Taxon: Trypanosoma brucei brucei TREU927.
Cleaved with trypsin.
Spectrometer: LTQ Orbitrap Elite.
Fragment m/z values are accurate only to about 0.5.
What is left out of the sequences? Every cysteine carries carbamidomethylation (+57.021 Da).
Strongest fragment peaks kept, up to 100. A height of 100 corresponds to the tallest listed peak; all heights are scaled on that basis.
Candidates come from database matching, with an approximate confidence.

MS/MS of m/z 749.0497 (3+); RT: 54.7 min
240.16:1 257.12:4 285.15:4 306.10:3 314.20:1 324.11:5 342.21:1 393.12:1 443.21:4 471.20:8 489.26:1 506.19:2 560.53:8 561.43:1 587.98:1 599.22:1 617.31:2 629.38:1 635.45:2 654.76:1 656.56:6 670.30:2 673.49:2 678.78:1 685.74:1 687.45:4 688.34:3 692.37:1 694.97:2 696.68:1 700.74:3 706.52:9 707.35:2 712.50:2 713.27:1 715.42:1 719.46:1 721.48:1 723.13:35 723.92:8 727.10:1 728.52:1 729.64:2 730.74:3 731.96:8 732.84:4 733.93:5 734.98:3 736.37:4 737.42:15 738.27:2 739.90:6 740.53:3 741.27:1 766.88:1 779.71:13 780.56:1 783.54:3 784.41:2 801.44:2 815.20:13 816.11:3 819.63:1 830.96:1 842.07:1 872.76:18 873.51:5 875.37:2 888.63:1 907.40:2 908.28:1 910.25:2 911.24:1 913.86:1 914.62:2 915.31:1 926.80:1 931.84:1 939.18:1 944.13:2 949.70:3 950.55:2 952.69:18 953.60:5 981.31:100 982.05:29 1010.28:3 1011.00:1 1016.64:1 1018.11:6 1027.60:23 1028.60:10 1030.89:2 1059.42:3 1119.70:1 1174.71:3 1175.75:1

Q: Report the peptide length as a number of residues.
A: Its length is 21 residues.

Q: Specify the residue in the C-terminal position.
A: Arginine, written R.

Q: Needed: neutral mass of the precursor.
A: M = (m/z − 1.00728) × 3 = 2244.127 Da.

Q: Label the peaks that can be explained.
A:
  981.31 y(17)²⁺
  723.13 y(12)²⁺ or b(15)²⁺
  872.76 y(15)²⁺
  952.69 y(16)²⁺
  779.71 y(13)²⁺ or b(16)²⁺
  815.20 y(14)²⁺
  706.52 y(19)³⁺
  560.53 y(9)²⁺
  324.11 b(5)-H2O
  285.15 b(4)

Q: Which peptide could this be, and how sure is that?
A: GAGVGCDALPLDGCTIFPLRR [strong, 90%]

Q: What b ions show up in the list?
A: b4.

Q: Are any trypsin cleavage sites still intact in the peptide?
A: n = 1; after R20.